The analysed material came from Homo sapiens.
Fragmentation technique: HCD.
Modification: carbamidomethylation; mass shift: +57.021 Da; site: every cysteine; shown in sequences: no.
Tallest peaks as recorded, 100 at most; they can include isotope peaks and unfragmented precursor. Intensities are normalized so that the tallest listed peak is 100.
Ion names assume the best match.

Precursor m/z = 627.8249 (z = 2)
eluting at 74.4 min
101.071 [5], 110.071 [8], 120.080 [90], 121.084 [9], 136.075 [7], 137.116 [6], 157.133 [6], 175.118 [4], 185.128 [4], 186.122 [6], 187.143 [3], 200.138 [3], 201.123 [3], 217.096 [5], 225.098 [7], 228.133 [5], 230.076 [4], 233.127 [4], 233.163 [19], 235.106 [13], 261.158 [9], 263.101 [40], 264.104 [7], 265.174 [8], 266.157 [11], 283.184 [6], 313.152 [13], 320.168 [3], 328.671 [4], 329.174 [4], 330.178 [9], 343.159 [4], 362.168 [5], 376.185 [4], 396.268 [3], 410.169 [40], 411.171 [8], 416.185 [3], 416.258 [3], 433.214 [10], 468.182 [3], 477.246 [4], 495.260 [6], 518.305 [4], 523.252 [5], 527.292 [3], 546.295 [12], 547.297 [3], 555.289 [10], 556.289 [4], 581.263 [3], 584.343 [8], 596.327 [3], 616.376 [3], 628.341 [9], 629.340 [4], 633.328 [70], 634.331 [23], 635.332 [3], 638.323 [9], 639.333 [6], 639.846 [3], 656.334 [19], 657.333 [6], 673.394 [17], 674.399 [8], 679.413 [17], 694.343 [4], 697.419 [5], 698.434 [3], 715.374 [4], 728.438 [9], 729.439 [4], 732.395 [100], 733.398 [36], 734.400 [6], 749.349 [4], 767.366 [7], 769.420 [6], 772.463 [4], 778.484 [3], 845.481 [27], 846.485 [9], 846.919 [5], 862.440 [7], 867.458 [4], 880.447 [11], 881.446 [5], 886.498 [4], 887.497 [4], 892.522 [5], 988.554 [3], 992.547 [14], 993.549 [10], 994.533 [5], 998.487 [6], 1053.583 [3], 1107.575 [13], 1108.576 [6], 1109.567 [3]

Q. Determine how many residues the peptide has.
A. 11 residues long.

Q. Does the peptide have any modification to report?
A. None to report.

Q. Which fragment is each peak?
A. 175.118 [y1]; 433.214 [y4]; 546.295 [y5]; 633.328 [y6]; 732.395 [y7]; 845.481 [y8]; 992.547 [y9]; 1107.575 [y10]; 263.101 [b2]; 410.169 [b3]; 523.252 [b4]; 416.185 [y4-NH3]; 715.374 [y7-NH3]; 235.106 [a2]; 495.260 [a4]; 200.138 [internal IN-CO]; 201.123 [internal SI]; 228.133 [internal IN]; 233.163 [internal FI-CO]; 261.158 [internal FI]; 376.185 [internal DFI]; 120.080 [imm F]; 121.084 [imm F+i]; 264.104 [b2+i]; 411.171 [b3+i]; 547.297 [y5+i]; 634.331 [y6+i]; 635.332 [y6+2i]; 733.398 [y7+i]; 734.400 [y7+2i]; 846.485 [y8+i]; 993.549 [y9+i]; 1108.576 [y10+i]

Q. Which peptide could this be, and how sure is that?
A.
1) FDFIVSINGSR, high

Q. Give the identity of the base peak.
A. The peak at m/z 732.395 belongs to y7, i.e. the last 7 residues (VSINGSR), charge 1+.

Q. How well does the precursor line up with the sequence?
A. Computed m/z 627.8275, giving -4.1 ppm error.

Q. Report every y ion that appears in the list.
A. y1, y4, y5, y6, y7, y8, y9 and y10.

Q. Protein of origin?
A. Golgi reassembly-stacking protein 2 (GORASP2, Q9H8Y8), residues 37 to 47.